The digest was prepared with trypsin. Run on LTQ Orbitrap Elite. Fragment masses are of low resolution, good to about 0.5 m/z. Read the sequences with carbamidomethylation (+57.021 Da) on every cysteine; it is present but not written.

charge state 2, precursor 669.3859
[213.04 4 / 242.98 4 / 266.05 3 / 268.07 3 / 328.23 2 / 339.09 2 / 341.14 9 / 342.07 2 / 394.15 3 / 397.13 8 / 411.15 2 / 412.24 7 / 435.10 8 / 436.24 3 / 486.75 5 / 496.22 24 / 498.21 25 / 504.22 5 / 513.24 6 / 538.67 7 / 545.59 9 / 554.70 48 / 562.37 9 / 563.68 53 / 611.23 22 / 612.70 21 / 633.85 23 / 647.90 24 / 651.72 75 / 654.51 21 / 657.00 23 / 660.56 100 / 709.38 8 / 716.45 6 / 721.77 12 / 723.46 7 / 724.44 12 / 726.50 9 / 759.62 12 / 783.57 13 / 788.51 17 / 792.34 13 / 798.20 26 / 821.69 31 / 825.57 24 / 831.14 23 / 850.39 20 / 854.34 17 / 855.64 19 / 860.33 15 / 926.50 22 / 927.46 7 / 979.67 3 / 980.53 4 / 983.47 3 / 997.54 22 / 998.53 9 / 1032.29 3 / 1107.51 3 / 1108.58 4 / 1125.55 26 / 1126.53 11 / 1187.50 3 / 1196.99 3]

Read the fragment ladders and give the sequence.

In neutral form, the 2+ precursor at m/z 669.3859 has a mass of 1336.757 Da.

y ions read from the C-terminal end; the starting point is water plus a proton (19.018):
y2 266.05: +247.03 = a gap that may be C(+57.02) + S (this step gives no order)
y3 397.13: +131.08 = M
y4 498.21: +101.08 = T
y5 611.23: +113.02 = L/I
y6 724.44: +113.21 = L/I
y7 825.57: +101.13 = T
y8 926.50: +100.93 = T
y9 997.54: +71.04 = A
y10 1125.55: +128.01 = K/Q
Final y -> MH+: 212.21 = a gap that may be D + P, or L/I + V (this step gives no order)

b ladder from the N-terminus, baseline proton = 1.007:
b2 213.04: +212.03 = a gap that may be D + P, or L/I + V (this step gives no order)
b3 341.14: +128.10 = K/Q
b4 412.24: +71.10 = A
b5 513.24: +101.00 = T
b(n) 1187.50: +674.26 = residues not identified by this step
Difference between MH+ less water and the last b ion: 132.25 = residues not identified by this step

Between the cleavages of b 1187.50 and y 266.05, by the precursor mass: 114.78 = D

Together the steps give [212.03](K/Q)ATTLLTMD[132.25], with each open stretch written as its mass. Read L as L or I.

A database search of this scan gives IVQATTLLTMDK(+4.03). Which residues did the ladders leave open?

Gap 212.03 -> IV (212.152)
Gap 132.25 -> K(+4.03) (132.120)
Whole peptide: calculated 1336.757 Da, measured 1336.757.

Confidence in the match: firm, 99%
Annotation: 266.05 [y2 +DK(+4.03)]; 397.13 [y3 +M]; 498.21 [y4 +T]; 611.23 [y5 +L]; 724.44 [y6 +L]; 825.57 [y7 +T]; 926.50 [y8 +T]; 997.54 [y9 +A]; 1125.55 [y10 +Q]; 563.68 [y10^2]; 213.04 [b2 +IV]; 341.14 [b3 +Q]; 412.24 [b4 +A]; 513.24 [b5 +T]; 1187.50 [b11]; 980.53 [y9-NH3]; 1107.51 [y10-H2O]; 1108.58 [y10-NH3]; 394.15 [b4-H2O]; 496.22 [b5-NH3]; 709.38 [b7-H2O]; 660.56 [precursor-H2O^2]; 927.46 [y8 iso1]; 998.53 [y9 iso1]; 1126.53 [y10 iso1]